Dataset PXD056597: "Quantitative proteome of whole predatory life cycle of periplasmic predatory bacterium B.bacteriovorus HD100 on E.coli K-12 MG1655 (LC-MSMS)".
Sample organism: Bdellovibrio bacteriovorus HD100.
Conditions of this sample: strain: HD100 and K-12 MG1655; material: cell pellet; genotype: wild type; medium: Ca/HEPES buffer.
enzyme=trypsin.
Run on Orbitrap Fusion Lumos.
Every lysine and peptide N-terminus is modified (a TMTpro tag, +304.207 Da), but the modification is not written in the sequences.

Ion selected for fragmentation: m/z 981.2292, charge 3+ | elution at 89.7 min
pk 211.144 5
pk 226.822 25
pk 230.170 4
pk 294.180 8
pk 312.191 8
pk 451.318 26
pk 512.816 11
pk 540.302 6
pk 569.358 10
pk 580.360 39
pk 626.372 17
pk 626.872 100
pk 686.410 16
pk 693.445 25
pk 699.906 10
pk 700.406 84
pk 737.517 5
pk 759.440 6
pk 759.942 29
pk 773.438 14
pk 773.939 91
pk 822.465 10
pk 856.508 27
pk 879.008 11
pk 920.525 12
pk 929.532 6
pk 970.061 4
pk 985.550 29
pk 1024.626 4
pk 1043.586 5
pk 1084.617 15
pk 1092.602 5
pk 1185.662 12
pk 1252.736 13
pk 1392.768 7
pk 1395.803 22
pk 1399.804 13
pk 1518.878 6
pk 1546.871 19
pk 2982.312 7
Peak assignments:
211.144  PL internal
294.180  PLT-18 internal
312.191  PLT internal
451.318  y1
512.816  b4^2+
540.302  PLTVE internal
569.358  b5^2+
580.360  y2
626.872  b6^2+
693.445  y3
700.406  b7^2+
737.517  b1
773.939  b8^2+
822.465  b9^2+
856.508  y4
879.008  b10^2+
920.525  b11-18^2+
929.532  b11^2+
970.061  b12-18^2+
985.550  y5
1024.626  b4
1043.586  b13^2+
1084.617  y6
1185.662  y7
1252.736  b6
1395.803  y9
1399.804  b7
1518.878  a8
1546.871  b8
What it could be:
#1 KASELDFFPLTVEYIEK: 0.99
Mods: only the fixed ones
Molecular formula: C120[13C]21H220N22[15N]6O38
Precursor error: -0.4 ppm
Share of listed intensity explained: 82%
Bond coverage: 14 of 16
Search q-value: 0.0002
Protein: Polyribonucleotide nucleotidyltransferase (pnp, Q6MMS2)
Protein positions: 47-63
Organism: Bdellovibrio bacteriovorus
Observed mass: 2940.666 Da
Order not fixed by the main ion series: A2-E4